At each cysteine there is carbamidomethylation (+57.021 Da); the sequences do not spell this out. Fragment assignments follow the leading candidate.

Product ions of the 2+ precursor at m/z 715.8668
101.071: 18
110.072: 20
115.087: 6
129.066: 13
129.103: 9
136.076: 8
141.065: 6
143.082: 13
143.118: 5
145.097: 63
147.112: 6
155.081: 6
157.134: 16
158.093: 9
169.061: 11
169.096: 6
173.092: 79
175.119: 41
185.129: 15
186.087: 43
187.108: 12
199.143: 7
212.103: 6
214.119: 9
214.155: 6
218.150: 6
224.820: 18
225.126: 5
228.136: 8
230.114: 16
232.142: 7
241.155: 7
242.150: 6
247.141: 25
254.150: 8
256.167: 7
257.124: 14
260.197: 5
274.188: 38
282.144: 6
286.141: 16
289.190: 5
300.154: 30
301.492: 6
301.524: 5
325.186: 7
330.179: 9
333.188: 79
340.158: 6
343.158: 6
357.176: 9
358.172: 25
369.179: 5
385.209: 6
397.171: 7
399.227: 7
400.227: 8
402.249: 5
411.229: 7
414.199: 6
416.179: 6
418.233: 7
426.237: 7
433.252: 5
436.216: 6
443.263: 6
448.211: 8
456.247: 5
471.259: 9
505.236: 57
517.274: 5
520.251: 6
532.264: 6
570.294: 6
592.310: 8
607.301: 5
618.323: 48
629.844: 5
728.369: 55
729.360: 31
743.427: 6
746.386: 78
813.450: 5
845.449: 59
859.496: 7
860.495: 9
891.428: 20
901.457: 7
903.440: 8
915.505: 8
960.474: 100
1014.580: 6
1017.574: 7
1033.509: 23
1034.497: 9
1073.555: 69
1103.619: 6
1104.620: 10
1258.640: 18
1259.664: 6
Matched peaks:
m/z 960.474: y9
m/z 333.188: y3
m/z 173.092: b2
m/z 746.386: y7
m/z 1073.555: y10
m/z 145.097: a2
m/z 845.449: y8
m/z 505.236: y5
m/z 728.369: y7-H2O
m/z 618.323: y6
m/z 186.087: internal GQ
m/z 175.119: y1
m/z 729.360: y7-NH3
m/z 358.172: b4
m/z 101.071: immonium Q
m/z 1258.640: y12
m/z 230.114: b3
m/z 286.141: internal LGD
m/z 257.124: internal AGQ
m/z 129.066: internal AG
m/z 357.176: internal QLD
m/z 330.179: a4
m/z 158.093: y1-NH3
m/z 471.259: b5
m/z 592.310: y11-H2O++
m/z 448.211: y4
m/z 228.136: internal VQ
m/z 232.142: y2
m/z 212.103: b3-H2O
m/z 155.081: b2-H2O
m/z 242.150: internal QL
m/z 414.199: internal GQLD
m/z 443.263: a5
m/z 340.158: b4-H2O
m/z 214.155: internal QL-CO
m/z 456.247: internal QLDV
Assignment: TAGQLDVQLGDTGR (very high, 99%)
PTMs: none | Error: +2.0 ppm | Explained intensity: 64% | Bond coverage: 12 of 13 | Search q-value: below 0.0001 | Order not shown by the fragments: T1-A2

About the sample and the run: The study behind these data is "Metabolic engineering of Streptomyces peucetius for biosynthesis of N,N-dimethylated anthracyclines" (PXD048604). The analysed material came from Streptomyces peucetius subsp. caesius. Protease used: trypsin. Fragmentation: HCD; instrument: Q Exactive HF.